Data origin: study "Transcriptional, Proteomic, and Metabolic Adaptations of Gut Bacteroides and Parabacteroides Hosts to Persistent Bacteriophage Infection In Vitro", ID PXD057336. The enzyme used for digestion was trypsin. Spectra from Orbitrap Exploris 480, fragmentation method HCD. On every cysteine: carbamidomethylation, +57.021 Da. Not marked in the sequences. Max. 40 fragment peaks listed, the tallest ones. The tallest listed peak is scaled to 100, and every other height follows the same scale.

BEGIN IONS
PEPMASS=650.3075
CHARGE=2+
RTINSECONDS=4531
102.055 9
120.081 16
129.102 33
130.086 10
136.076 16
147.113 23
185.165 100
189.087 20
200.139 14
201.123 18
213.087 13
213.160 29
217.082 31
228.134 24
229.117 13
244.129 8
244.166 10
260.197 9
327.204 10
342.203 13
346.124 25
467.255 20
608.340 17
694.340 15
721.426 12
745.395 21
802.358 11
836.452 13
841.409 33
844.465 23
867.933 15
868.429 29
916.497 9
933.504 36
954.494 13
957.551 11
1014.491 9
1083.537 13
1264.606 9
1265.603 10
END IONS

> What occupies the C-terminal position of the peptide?
It is lysine (K).

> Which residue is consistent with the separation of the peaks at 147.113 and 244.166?
Between the peaks lies a gap of 97.053, matching proline (P), for which the residue mass is 97.053.

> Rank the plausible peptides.
- SEEIFSFDTPK [99%]

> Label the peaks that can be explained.
Imm-E: 102.055
Imm-F: 120.081
y1-H2O: 129.102
y1-NH3: 130.086
y1: 147.113
a2: 189.087
b2: 217.082
y2: 244.166
y3-H2O: 327.204
b3: 346.124
y6: 694.340
y7: 841.409
y8: 954.494
y9: 1083.537
Apparently also in the isolation window: VINLDKDSEPDIYNAIK (3+), giving b2 213.160, y2 260.197, y5 608.340, y6 721.426, y7 836.452, y8 933.504, y11 1264.606